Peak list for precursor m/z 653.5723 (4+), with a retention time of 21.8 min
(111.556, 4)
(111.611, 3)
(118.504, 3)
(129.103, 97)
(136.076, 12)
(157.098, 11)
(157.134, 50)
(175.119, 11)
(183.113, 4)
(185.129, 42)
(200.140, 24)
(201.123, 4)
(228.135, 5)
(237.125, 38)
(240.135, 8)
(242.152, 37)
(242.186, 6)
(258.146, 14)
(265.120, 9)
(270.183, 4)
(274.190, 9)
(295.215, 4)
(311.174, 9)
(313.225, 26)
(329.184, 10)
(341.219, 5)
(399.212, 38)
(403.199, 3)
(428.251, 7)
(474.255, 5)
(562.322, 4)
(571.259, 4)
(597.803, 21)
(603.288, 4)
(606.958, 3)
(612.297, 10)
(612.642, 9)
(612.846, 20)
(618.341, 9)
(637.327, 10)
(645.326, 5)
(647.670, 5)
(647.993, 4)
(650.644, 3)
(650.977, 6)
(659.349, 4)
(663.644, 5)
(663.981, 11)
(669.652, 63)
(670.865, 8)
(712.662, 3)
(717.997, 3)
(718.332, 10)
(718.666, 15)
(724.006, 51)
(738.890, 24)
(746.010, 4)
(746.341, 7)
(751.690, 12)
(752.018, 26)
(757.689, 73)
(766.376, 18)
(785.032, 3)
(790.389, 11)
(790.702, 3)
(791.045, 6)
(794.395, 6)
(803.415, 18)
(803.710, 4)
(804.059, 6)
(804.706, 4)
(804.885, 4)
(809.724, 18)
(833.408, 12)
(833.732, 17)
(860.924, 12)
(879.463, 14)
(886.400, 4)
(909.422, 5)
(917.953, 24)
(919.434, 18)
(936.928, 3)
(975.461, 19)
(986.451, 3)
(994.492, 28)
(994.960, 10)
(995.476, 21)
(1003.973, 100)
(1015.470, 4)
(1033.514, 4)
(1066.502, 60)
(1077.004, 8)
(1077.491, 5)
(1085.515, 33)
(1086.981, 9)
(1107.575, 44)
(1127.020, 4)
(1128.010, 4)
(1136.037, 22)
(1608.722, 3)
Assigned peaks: 175.119 [y1] | 399.212 [y3] | 571.259 [y5] | 562.322 [y10++] | 612.846 [y11++] | 738.890 [y13++] | 803.415 [y14++] | 860.924 [y15++] | 917.953 [y16++] | 612.297 [y16+++] | 975.461 [y17++] | 650.644 [y17+++] | 1003.973 [y18++] | 669.652 [y18+++] | 1085.515 [y19++] | 724.006 [y19+++] | 1136.037 [y20++] | 757.689 [y20+++] | 790.702 [y21+++] | 809.724 [y22+++] | 833.408 [y23+++] | 185.129 [b2] | 242.152 [b3] | 341.219 [b4] | 766.376 [y7-NH3] | 794.395 [y14-H2O++] | 909.422 [y16-NH3++] | 994.960 [y18-H2O++] | 1077.004 [y19-NH3++] | 1127.020 [y20-H2O++] | 157.134 [a2] | 129.103 [int GV-CO] | 157.098 [int GV] | 183.113 [int VT-H2O] | 201.123 [int VT] | 228.135 [int AGV] | 237.125 [int TY-CO] | 240.135 [int GVT-H2O] | 258.146 [int GVT] | 265.120 [int TY] | 270.183 [int VIG] | 329.184 [int AGVT] | 136.076 [Imm-Y] | 650.977 [y17+++ 13C]
Suggested sequence: IAGVTYGDNDEHDTALRVIGDHSR - 99%
Mods: none; Chemical formula: C109H171N35O40; Error: +6.8 ppm; Bond coverage: 16 of 23; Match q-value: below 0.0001; Protein match: Alanine--tRNA ligase (alaS, A0A4P6HHZ8)
Probable co-eluting peptide: AKLDLEYAEVR [z=2] - 200.140 [b2] | 274.190 [y2] | 313.225 [b3] | 428.251 [b4] | 879.463 [y7] | 994.492 [y8] | 1107.575 [y9]

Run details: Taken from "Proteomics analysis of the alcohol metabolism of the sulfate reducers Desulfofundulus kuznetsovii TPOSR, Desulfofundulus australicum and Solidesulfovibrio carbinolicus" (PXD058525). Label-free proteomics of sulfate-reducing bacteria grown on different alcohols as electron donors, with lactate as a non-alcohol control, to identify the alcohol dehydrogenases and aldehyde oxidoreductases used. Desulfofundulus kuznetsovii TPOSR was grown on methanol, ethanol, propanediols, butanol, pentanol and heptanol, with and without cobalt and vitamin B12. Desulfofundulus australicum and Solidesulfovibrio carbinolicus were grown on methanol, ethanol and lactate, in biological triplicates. Experimental condition: material: cells; genotype: wild type; treatment: electron donor: ethanol; dose: 20 mM; medium: sulfate basal medium with cobalt and vitamin B12; time: mid-exponential phase. Enzyme used for proteolysis: trypsin. Fragmentation: HCD; instrument: Orbitrap Exploris 480.